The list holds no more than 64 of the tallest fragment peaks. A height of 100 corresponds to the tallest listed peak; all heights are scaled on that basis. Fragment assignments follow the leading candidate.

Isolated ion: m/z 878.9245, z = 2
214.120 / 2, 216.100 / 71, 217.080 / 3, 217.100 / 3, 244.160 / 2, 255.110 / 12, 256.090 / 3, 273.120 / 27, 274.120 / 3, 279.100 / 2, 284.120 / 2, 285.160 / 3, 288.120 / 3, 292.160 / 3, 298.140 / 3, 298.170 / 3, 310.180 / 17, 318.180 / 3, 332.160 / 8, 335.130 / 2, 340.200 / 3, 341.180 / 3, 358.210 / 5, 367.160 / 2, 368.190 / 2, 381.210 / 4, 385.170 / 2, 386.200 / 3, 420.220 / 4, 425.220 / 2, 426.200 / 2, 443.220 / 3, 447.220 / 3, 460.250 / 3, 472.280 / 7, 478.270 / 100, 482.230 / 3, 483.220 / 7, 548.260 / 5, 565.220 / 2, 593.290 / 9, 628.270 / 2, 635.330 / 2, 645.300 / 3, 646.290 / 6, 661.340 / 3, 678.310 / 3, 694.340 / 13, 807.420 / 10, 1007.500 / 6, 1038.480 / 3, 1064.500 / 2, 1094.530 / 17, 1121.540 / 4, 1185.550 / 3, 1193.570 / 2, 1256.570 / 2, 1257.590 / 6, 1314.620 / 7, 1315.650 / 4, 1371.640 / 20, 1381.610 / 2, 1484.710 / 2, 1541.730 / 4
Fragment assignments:
  310.180 y_2
  381.210 y_3
  478.270 y_4
  593.290 y_5
  694.340 y_6
  807.420 y_7
  1007.500 y_9
  1094.530 y_10
  1257.590 y_11
  1314.620 y_12
  1371.640 y_13
  1484.710 y_14
  1541.730 y_15
  216.100 b_2
  273.120 b_3
  386.200 b_4
  443.220 b_5
  460.250 y_4-18
  255.110 b_3-18
  256.090 b_3-17
  368.190 b_4-18
  425.220 b_5-18
  426.200 b_5-17
  482.230 b_6-18
  483.220 b_6-17
  645.300 b_7-18
  646.290 b_7-17
  217.080 SE internal
  284.120 DPA internal
  288.120 SEA internal
  332.160 PAY internal
  385.170 TDPA internal
Proposed sequence: NTGLGGYSEALTDPAYK (prob. 99%)
Monoisotopic mass: 1755.8315 Da; Precursor mass error: +1.7 ppm; Backbone bonds with an ion: 13 of 16; Organism: Rattus norvegicus; Order taken from the database: N1-T2, E9-A10, Y16-K17

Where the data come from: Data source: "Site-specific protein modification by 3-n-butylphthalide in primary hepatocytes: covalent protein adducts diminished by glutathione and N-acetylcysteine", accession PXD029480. Species sampled: Rattus norvegicus. The protease used was trypsin. The spectra were recorded on Q Exactive HF-X.